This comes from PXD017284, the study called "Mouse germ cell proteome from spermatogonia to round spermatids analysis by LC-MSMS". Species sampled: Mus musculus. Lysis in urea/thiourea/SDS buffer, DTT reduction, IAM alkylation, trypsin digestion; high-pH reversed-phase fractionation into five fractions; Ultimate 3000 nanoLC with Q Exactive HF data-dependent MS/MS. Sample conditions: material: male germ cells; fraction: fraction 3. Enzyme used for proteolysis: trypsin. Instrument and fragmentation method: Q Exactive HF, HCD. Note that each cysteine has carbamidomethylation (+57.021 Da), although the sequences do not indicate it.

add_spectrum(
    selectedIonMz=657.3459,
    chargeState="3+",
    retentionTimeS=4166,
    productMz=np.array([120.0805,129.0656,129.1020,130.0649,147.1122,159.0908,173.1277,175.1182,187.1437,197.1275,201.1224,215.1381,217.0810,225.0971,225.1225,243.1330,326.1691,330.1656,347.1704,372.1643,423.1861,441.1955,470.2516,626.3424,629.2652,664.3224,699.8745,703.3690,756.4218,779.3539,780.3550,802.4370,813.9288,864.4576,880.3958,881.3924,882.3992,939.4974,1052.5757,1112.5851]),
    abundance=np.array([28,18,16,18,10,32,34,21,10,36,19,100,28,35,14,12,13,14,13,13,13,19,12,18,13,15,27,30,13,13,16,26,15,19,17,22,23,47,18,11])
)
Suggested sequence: EITDLFAQLHVSSRPEK 0.99
Monoisotopic mass: 1969.0269 Da
Precursor error: -5.6 ppm
Share of listed intensity explained: 56%
Bond coverage: 10 of 16
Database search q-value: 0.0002
Protein: Protein FAM114A2 (Fam114a2, Q8VE88)
Organism: Mus musculus
Labelled peaks: 120.0805 -> Imm-F | 129.1020 -> y1-H2O+ | 147.1122 -> y1+ | 215.1381 -> a2+ | 217.0810 -> TD internal | 225.1225 -> b2-H2O+ | 243.1330 -> b2+ | 326.1691 -> b3-H2O+ | 330.1656 -> ITD internal | 347.1704 -> FAQ internal | 441.1955 -> b4-H2O+ | 470.2516 -> y8++ | 626.3424 -> y11++ | 699.8745 -> y12++ | 703.3690 -> y6+ | 756.4218 -> y13++ | 802.4370 -> y7+ | 813.9288 -> y14++ | 864.4576 -> y15++ | 939.4974 -> y8+ | 1052.5757 -> y9+
Further peaks fit a co-eluting peptide: SHFEQWGTLTDCVVMR (3+), giving 175.1182 -> y1+ | 225.0971 -> b2+ | 372.1643 -> b3+ | 629.2652 -> b5+ | 664.3224 -> y5+ | 779.3539 -> y6+ | 880.3958 -> y7+